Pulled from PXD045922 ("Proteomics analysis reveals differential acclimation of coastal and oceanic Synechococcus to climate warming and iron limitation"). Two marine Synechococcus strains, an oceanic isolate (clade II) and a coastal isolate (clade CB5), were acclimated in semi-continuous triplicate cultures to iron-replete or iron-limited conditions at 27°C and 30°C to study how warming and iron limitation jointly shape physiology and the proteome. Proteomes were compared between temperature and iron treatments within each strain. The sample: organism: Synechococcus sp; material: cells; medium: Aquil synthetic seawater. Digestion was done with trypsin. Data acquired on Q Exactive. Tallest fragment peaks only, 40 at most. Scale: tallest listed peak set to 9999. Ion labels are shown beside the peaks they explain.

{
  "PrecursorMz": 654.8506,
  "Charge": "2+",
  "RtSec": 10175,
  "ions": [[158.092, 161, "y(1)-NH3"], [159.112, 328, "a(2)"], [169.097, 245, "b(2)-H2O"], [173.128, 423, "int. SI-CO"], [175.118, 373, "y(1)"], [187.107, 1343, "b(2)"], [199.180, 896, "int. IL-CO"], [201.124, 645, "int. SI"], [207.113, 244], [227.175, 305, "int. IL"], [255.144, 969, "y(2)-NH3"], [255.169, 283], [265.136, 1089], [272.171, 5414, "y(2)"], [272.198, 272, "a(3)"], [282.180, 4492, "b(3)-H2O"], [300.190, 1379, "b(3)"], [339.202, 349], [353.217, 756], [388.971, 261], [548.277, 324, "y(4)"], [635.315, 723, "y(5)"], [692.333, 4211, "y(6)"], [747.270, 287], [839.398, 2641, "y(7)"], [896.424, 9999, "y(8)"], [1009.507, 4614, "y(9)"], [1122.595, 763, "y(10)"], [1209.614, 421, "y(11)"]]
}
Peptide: VSILGFGSFEPR, 99%
Formula: C61H93N15O17; Precursor error: -0.6 ppm; Matched intensity: 93%; Precursor neutral mass: 1307.687 Da